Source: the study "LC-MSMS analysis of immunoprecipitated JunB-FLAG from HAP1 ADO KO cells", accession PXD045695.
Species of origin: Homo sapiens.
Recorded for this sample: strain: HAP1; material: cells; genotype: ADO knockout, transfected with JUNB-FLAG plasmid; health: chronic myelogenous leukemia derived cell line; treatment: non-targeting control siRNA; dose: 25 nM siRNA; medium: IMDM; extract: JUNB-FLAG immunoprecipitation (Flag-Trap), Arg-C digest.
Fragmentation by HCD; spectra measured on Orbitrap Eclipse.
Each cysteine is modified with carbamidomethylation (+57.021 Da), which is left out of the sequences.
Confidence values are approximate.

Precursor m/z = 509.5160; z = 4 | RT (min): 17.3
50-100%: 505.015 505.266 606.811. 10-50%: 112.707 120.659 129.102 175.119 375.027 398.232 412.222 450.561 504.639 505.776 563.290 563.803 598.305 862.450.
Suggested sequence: GGKKVSEHSGGRDLDSLHR
P(correct): 90%
Molecular formula: C83H139N31O29
Calculated mass: 2034.0355 Da
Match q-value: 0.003
Protein match: Thioredoxin domain-containing protein 5 (TXNDC5, Q8NBS9)
Residues: 404-422
Organism: Homo sapiens
Neutral mass: 2034.035 Da
Interpreted peaks: 175.119 [y1] | 412.222 [b8++] | 450.561 [y12+++] | 505.015 [prec-H2O++++] | 505.266 [prec-NH3++++] | 563.290 [y10++] | 598.305 [y16+++] | 606.811 [y11++] | 862.450 [b17++]